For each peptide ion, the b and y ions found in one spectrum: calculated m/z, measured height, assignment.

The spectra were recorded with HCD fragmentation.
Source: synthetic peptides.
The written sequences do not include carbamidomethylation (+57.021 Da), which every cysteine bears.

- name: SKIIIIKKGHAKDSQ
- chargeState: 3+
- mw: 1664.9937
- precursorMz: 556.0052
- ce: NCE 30
|| Ion m/z || Rel. Int. || ion ||
|| 725.941 || 100 || y13++ ||
|| 669.399 || 87 || y12++ ||
|| 216.134 || 52 || b2 ||
|| 612.857 || 40 || y11++ ||
|| 329.218 || 25 || b3 ||
|| 499.773 || 13 || y9++ ||
|| 742.348 || 13 || y7 ||
|| 147.076 || 10 || y1 ||
|| 870.443 || 10 || y8 ||
|| 442.302 || 9 || b4 ||
|| 435.725 || 8 || y8++ ||
|| 716.954 || 8 || b13++ ||
|| 234.108 || 6 || y2 ||
|| 548.267 || 6 || y5 ||
|| 555.386 || 6 || b5 ||
|| 477.230 || 4 || y4 ||
|| 998.538 || 4 || y9 ||
|| 685.326 || 3 || y6 ||
|| 760.470 || 3 || b14++ ||
|| 1111.622 || 3 || y10 ||
|| 343.167 || 2 || y6++ ||
|| 371.678 || 2 || y7++ ||
|| 559.874 || 2 || b10++ ||
|| 668.471 || 2 || b6 ||
|| 1224.706 || 1 || y11 ||

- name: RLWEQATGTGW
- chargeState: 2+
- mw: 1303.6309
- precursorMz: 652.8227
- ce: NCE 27
|| Ion m/z || Rel. Int. || ion ||
|| 1100.548 || 100 || b10 ||
|| 1043.527 || 95 || b9 ||
|| 262.119 || 88 || y2 ||
|| 205.097 || 75 || y1 ||
|| 885.458 || 58 || b7 ||
|| 784.410 || 55 || b6 ||
|| 942.479 || 40 || b8 ||
|| 713.373 || 32 || b5 ||
|| 585.314 || 18 || b4 ||
|| 521.235 || 15 || y5 ||
|| 363.166 || 12 || y3 ||
|| 420.188 || 10 || y4 ||
|| 456.272 || 8 || b3 ||
|| 270.192 || 5 || b2 ||
|| 443.233 || 5 || b7++ ||
|| 522.267 || 5 || b9++ ||
|| 550.778 || 5 || b10++ ||
|| 592.273 || 5 || y6 ||

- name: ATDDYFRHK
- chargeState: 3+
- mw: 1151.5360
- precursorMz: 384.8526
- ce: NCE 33
|| Ion m/z || Rel. Int. || ion ||
|| 587.341 || 100 || y4 ||
|| 750.405 || 69 || y5 ||
|| 865.432 || 51 || y6 ||
|| 147.113 || 49 || y1 ||
|| 440.273 || 38 || y3 ||
|| 490.733 || 37 || y7++ ||
|| 375.706 || 33 || y5++ ||
|| 433.219 || 28 || y6++ ||
|| 173.092 || 26 || b2 ||
|| 980.458 || 20 || y7 ||
|| 284.172 || 19 || y2 ||
|| 541.257 || 15 || y8++ ||
|| 294.174 || 8 || y4++ ||

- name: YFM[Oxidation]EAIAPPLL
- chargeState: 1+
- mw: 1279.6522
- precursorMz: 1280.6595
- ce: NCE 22
|| Ion m/z || Rel. Int. || ion ||
|| 439.292 || 100 || y4 ||
|| 842.375 || 33 || b7 ||
|| 771.338 || 12 || b6 ||
|| 510.329 || 10 || y5 ||
|| 658.254 || 6 || b5 ||
|| 939.428 || 4 || b8 ||
|| 1149.565 || 4 || b10 ||

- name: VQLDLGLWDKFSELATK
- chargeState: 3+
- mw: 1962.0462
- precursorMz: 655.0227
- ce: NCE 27
|| Ion m/z || Rel. Int. || ion ||
|| 868.467 || 100 || y15++ ||
|| 228.134 || 36 || b2 ||
|| 811.925 || 24 || y14++ ||
|| 754.411 || 15 || y13++ ||
|| 932.496 || 12 || y16++ ||
|| 697.869 || 11 || y12++ ||
|| 248.160 || 3 || y2 ||
|| 341.218 || 3 || b3 ||
|| 612.817 || 3 || y10++ ||
|| 795.425 || 3 || y7 ||
|| 1224.626 || 3 || y10 ||
|| 319.198 || 2 || y3 ||
|| 432.282 || 2 || y4 ||
|| 648.356 || 2 || y6 ||
|| 669.359 || 2 || y11++ ||
|| 923.520 || 2 || y8 ||
|| 1038.547 || 2 || y9 ||
|| 147.113 || 1 || y1 ||
|| 456.245 || 1 || b4 ||
|| 462.263 || 1 || y8++ ||

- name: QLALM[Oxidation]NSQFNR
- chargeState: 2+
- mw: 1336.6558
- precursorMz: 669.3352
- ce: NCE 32
|| Ion m/z || Rel. Int. || ion ||
|| 765.364 || 100 || y6 ||
|| 1096.520 || 72 || y9 ||
|| 912.399 || 58 || y7 ||
|| 651.321 || 49 || y5 ||
|| 242.150 || 48 || b2 ||
|| 313.187 || 44 || b3 ||
|| 1025.483 || 34 || y8 ||
|| 436.230 || 31 || y3 ||
|| 564.289 || 24 || y4 ||
|| 289.162 || 20 || y2 ||
|| 175.119 || 19 || y1 ||
|| 456.703 || 13 || y7++ ||
|| 513.245 || 11 || y8++ ||
|| 548.764 || 6 || y9++ ||
|| 1209.604 || 6 || y10 ||
|| 426.271 || 4 || b4 ||
|| 573.307 || 2 || b5 ||

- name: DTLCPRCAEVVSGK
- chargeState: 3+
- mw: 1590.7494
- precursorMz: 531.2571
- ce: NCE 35
|| Ion m/z || Rel. Int. || ion ||
|| 551.787 || 100 || y10++ ||
|| 631.803 || 85 || y11++ ||
|| 688.345 || 71 || y12++ ||
|| 291.166 || 58 || y3 ||
|| 147.113 || 41 || y1 ||
|| 217.082 || 32 || b2 ||
|| 204.134 || 31 || y2 ||
|| 390.235 || 18 || y4 ||
|| 489.303 || 9 || y5 ||
|| 1102.567 || 4 || y10 ||
|| 330.166 || 3 || b3 ||
|| 618.346 || 3 || y6 ||
|| 503.261 || 2 || y9++ ||
|| 849.413 || 2 || y8 ||

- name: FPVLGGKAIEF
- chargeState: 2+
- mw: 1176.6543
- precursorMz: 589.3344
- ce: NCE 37
|| Ion m/z || Rel. Int. || ion ||
|| 245.128 || 100 || b2 ||
|| 834.472 || 54 || y8 ||
|| 166.086 || 48 || y1 ||
|| 721.388 || 42 || y7 ||
|| 344.197 || 35 || b3 ||
|| 933.540 || 20 || y9 ||
|| 457.281 || 16 || b4 ||
|| 770.456 || 14 || b8 ||
|| 664.366 || 12 || y6 ||
|| 699.419 || 10 || b7 ||
|| 515.800 || 8 || y10++ ||
|| 607.345 || 8 || y5 ||
|| 295.129 || 7 || y2 ||
|| 442.274 || 6 || b9++ ||
|| 883.540 || 6 || b9 ||
|| 571.324 || 4 || b6 ||
|| 1030.593 || 4 || y10 ||
|| 1012.583 || 3 || b10 ||
|| 514.302 || 2 || b5 ||

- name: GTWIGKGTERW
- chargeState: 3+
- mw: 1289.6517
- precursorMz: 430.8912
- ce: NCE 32
|| Ion m/z || Rel. Int. || ion ||
|| 648.310 || 100 || y5 ||
|| 833.426 || 79 || y7 ||
|| 473.759 || 75 || y8++ ||
|| 417.217 || 64 || y7++ ||
|| 159.076 || 24 || b2 ||
|| 566.799 || 23 || y9++ ||
|| 388.706 || 20 || y6++ ||
|| 490.241 || 13 || y3 ||
|| 591.289 || 13 || y4 ||
|| 361.198 || 10 || y2 ||
|| 776.405 || 9 || y6 ||
|| 946.510 || 9 || y8 ||
|| 205.097 || 5 || y1 ||
|| 345.156 || 2 || b3 ||
|| 543.788 || 2 || b10++ ||
|| 296.148 || 1 || y4++ ||

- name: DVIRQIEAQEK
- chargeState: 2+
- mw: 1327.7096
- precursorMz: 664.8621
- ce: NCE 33
|| Ion m/z || Rel. Int. || ion ||
|| 854.473 || 100 || b7 ||
|| 925.510 || 78 || b8 ||
|| 1053.569 || 71 || b9 ||
|| 1182.611 || 42 || b10 ||
|| 147.113 || 40 || y1 ||
|| 725.430 || 33 || b6 ||
|| 276.155 || 29 || y2 ||
|| 475.251 || 27 || y4 ||
|| 607.349 || 24 || y10++ ||
|| 612.346 || 19 || b5 ||
|| 484.288 || 16 || b4 ||
|| 215.103 || 14 || b2 ||
|| 604.294 || 12 || y5 ||
|| 427.740 || 9 || b7++ ||
|| 463.259 || 7 || b8++ ||
|| 404.214 || 6 || y3 ||
|| 845.436 || 6 || y7 ||
|| 557.814 || 5 || y9++ ||
|| 1001.537 || 5 || y8 ||
|| 1114.621 || 5 || y9 ||
|| 591.809 || 4 || b10++ ||
|| 717.378 || 4 || y6 ||
|| 328.187 || 2 || b3 ||
|| 363.219 || 2 || b6++ ||
|| 501.272 || 2 || y8++ ||
|| 527.288 || 2 || b9++ ||
|| 306.677 || 1 || b5++ ||